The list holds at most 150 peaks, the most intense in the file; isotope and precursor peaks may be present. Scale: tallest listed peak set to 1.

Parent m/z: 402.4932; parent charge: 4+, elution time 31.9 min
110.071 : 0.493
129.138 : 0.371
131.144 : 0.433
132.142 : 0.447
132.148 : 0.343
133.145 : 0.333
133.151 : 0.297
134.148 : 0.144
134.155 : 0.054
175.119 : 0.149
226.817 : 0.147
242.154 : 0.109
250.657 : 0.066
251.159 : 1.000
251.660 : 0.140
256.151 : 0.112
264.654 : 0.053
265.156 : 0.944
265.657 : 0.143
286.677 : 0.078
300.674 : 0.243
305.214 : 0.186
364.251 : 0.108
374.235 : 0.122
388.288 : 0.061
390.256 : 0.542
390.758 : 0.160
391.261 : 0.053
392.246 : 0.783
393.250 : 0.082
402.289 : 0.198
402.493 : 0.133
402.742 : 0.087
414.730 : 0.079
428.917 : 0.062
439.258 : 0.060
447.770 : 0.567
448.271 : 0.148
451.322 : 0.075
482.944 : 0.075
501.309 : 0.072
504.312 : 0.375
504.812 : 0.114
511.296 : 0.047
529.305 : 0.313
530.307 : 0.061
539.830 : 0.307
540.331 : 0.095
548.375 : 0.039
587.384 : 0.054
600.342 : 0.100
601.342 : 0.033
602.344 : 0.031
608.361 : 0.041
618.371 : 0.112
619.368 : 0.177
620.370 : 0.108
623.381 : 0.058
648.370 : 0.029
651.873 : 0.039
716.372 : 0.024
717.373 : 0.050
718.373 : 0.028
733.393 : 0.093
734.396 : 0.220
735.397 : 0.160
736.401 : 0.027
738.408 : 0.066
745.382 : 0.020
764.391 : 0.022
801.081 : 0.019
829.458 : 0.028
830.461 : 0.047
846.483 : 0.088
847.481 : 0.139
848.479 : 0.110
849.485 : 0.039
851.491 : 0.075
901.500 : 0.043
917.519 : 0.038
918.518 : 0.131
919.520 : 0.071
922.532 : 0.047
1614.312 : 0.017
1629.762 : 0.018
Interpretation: [+304.2071]-SHALN[+0.9840]ATK[+304.2071]R
Certainty: 99%
Other possibilities: none
Modified residues: a TMTpro tag on the N-terminus, deamidation on N5 and a TMTpro tag on K8
Calculated monoisotopic mass: 1605.9448 Da
Share of listed intensity explained: 67%
Cleavages seen: 6 of 8
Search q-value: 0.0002
Residues whose order the peaks leave open: A6-K8
Fragment assignments:
mz,ion
110.071,imm H
129.138,tag reporter
131.144,tag reporter
132.142,tag reporter
132.148,tag reporter
133.145,tag reporter
133.151,tag reporter
134.148,tag reporter
134.155,tag reporter
175.119,y1
256.151,b2-H2O 2+
265.156,b2 2+
265.657,b2 2+ 13C
300.674,b3 2+
305.214,intact tag
364.251,a1
390.256,y4 2+
390.758,y4 2+ 13C
391.261,y4 2+ 13C2
392.246,b1
393.250,b1 13C
402.493,precursor 4+
402.742,precursor 4+ 13C
414.730,b5 2+
439.258,y5-NH3 2+
447.770,y5 2+
448.271,y5 2+ 13C
501.309,a2
504.312,y6 2+
504.812,y6 2+ 13C
511.296,b2-H2O
529.305,b2
530.307,b2 13C
539.830,y7 2+
540.331,y7 2+ 13C
600.342,b3
601.342,b3 13C
608.361,y8 2+

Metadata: Protease used: trypsin. Run on Orbitrap Fusion Lumos.